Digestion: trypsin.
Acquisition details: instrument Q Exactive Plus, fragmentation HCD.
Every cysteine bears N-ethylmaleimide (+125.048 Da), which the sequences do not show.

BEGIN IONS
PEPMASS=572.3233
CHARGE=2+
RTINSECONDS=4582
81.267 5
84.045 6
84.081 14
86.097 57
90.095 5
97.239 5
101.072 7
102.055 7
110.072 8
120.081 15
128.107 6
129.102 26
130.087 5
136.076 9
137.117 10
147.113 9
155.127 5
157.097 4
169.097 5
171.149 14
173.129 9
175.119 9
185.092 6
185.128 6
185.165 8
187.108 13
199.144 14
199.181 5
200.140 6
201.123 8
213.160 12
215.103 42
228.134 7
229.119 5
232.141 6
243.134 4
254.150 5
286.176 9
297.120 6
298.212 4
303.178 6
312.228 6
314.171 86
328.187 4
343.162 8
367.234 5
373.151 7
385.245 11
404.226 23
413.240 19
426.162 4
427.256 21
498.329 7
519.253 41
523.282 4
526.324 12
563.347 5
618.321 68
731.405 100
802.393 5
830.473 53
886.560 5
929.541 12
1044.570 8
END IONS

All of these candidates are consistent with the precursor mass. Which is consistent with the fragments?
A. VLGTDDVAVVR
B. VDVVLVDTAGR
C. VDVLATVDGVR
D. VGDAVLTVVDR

VDVVLVDTAGR, labeled B. b and y ions matched: 3 for A, 14 for B, 7 for C and 4 for D.

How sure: firm, 99%
Ions assigned:
mz,ion
175.119,y1 +R
232.141,y2 +G
303.178,y3 +A
404.226,y4 +T
519.253,y5 +D
618.321,y6 +V
731.405,y7 +L
830.473,y8 +V
929.541,y9 +V
1044.570,y10 +D
215.103,b2 +VD
314.171,b3 +V
413.240,b4 +V
526.324,b5 +L
187.108,a2
286.176,a3
385.245,a4
498.329,a5
171.149,int. VV-CO
185.165,int. VL-CO
199.144,int. VV
213.160,int. VL
312.228,int. VVL
328.187,int. LVD
427.256,int. DVVL
86.097,immonium L/I